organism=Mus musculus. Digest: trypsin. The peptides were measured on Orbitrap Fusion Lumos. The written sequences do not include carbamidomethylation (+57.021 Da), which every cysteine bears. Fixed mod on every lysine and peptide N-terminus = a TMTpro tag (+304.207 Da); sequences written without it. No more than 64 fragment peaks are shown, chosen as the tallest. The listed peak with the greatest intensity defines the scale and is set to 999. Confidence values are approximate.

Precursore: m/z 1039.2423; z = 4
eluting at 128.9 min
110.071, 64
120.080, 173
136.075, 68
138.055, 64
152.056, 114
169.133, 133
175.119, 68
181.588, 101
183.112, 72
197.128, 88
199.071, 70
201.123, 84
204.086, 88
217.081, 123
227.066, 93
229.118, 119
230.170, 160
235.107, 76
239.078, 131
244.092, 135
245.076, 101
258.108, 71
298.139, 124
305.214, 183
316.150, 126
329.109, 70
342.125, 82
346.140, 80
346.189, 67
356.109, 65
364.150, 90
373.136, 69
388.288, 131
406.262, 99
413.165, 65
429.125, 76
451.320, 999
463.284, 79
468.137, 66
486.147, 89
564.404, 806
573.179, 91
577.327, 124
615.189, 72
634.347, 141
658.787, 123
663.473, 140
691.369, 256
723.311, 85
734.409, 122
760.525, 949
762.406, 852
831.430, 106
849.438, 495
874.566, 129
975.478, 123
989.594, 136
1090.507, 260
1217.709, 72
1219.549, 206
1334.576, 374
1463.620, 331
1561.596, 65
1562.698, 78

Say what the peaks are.
120.080 -> imm F, 169.133 -> int PV-28, 197.128 -> int PV, 199.071 -> int SE-18, 201.123 -> int EV-28, 217.081 -> int SE, 227.066 -> int DE-18, 229.118 -> int EV, 235.107 -> int SF, 244.092 -> int DQ, 245.076 -> int DE, 258.108 -> int QE, 298.139 -> int EVS-18, 305.214 -> whole tag, 316.150 -> int EVS, 346.140 -> int ESF-18, 364.150 -> int ESF, 373.136 -> int DQE, 406.262 -> b1, 451.320 -> y1, 463.284 -> b2, 564.404 -> y2, 577.327 -> b4, 634.347 -> b5, 663.473 -> y3, 691.369 -> b6, 734.409 -> a7, 760.525 -> y4, 762.406 -> b7, 831.430 -> b8-18, 849.438 -> b8, 874.566 -> y5, 975.478 -> b10-98, 989.594 -> y6, 1090.507 -> b11-98, 1217.709 -> y8, 1219.549 -> b12-98, 1334.576 -> b13-98, 1463.620 -> b14-98, 1561.596 -> b14, 1562.698 -> b15-98

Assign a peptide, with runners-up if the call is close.
#1 TGGGGGASGS[+79.9663]DEDEVSEVESFILDQEDLDNPVLK	strong

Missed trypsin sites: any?
None present.

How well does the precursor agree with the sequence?
The calculated value is m/z 1039.2422, and the resulting error is +0.1 ppm.

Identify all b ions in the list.
b1, b2, b4, b5, b6, b7, b8 and b14.